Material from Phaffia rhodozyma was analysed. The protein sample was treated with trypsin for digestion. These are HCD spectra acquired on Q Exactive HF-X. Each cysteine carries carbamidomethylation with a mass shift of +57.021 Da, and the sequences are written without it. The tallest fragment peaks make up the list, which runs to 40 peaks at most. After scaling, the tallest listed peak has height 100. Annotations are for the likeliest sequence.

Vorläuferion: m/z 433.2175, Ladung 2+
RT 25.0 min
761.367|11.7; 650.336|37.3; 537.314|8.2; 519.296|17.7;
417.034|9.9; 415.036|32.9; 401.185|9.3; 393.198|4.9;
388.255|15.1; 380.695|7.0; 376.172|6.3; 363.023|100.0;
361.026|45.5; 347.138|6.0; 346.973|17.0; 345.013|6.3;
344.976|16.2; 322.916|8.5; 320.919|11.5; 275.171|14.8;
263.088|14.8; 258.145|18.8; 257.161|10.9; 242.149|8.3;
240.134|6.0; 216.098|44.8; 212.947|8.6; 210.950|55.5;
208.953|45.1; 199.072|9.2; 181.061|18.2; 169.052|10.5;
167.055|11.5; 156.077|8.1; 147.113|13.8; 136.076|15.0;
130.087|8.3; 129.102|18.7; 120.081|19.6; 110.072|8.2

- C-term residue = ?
  K, lysine.

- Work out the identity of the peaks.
  b2: 216.098
y5: 650.336
y2-17: 258.145
y1-18: 129.102
y4: 519.296
y3: 388.255
y2: 275.171
y1: 147.113
y6-17: 761.367
y2-18: 257.161
b2-17: 199.072
y1-17: 130.087
int MML: 376.172
b3: 347.138

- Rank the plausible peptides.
  SQMMLQK
Est. probability: 0.99

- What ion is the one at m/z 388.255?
  Identity of m/z 388.255: y3 - the last 3 residues (LQK), charge 1+.

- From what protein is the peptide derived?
  Ribosome biogenesis protein NOP53 (A0A0F7SPW4), residues 348 to 354.